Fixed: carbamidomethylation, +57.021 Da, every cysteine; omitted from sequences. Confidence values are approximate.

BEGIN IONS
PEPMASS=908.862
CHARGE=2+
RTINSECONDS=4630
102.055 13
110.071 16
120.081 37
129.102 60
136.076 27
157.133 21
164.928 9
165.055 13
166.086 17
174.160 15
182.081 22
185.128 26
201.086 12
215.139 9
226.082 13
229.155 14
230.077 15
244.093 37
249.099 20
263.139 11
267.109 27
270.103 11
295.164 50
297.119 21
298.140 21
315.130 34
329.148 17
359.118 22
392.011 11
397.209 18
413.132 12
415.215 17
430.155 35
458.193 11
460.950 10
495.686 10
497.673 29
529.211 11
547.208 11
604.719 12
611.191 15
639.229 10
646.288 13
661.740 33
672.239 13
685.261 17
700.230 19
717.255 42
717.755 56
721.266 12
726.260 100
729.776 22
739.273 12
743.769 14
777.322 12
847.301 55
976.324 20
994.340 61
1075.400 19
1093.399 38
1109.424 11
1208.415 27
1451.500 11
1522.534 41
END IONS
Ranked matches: {"EHSDCAFM[+15.9949]VDNEAIY": "firm"}
Matched intensity: 71%; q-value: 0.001; Order not fixed by the main ion series: E1-H2, S3-A6
Annotated peaks: 182.081 y1, 295.164 y2, 267.109 b2, 700.230 b6, 847.301 b7, 994.340 b8, 497.673 b8^2, 1093.399 b9, 547.208 b9^2, 1208.415 b10, 604.719 b10^2, 661.740 b11^2, 1451.500 b12, 726.260 b12^2, 1522.534 b13, 249.099 b2-18, 611.191 b5-18, 976.324 b8-18, 1075.400 b9-18, 717.255 b12-18^2, 717.755 b12-17^2, 102.055 a1, 672.239 a6, 157.133 int(AI-28), 185.128 int(AI), 201.086 int(EA), 226.082 int(NE-18), 230.077 int(DN), 244.093 int(NE), 297.119 int(NEA-18), 315.130 int(NEA), 359.118 int(DNE), 430.155 int(DNEA), 110.071 imm H, 120.081 imm F, 136.076 imm Y

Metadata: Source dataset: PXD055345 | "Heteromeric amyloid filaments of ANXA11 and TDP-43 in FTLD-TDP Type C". organism=Homo sapiens. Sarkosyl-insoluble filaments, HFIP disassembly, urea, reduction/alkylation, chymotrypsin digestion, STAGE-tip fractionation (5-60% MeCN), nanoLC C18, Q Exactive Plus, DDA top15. Experimental condition: material: prefrontal cortex, sarkosyl-insoluble filament extract; clinical group: FTLD-TDP type C; extract: sarkosyl-insoluble, chymotrypsin digest; fraction: 1. Enzymatic digestion was performed using chymotrypsin. Note that the data were acquired on Q Exactive Plus with HCD fragmentation.